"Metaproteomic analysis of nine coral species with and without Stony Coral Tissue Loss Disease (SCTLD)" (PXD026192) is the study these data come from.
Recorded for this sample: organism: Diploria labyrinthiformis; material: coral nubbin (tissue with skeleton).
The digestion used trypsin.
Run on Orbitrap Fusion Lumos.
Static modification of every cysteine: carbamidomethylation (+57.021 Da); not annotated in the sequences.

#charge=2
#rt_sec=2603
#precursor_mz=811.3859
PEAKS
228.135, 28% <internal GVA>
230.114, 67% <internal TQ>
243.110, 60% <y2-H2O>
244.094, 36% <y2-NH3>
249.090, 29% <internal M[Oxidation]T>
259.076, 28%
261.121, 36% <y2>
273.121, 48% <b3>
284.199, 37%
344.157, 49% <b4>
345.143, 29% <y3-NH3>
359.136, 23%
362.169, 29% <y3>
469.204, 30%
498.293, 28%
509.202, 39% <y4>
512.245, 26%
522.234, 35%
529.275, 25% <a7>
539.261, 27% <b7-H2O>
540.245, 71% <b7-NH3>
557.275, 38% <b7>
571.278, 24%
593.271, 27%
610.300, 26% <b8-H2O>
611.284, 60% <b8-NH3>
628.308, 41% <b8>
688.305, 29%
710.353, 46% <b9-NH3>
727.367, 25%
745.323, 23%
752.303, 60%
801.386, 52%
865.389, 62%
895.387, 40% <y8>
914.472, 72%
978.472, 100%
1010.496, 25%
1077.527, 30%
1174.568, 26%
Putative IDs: {"ASNAGGVAVSGLEM[Oxidation]TQN": "firm"}
Calculated mass: 1620.7413 Da
Bonds covered: 8 of 16
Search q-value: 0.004
Peptide ends: one end was not made by the enzyme
Order taken from the database: A1-N3, G5-V7, S10-E13, Q16-N17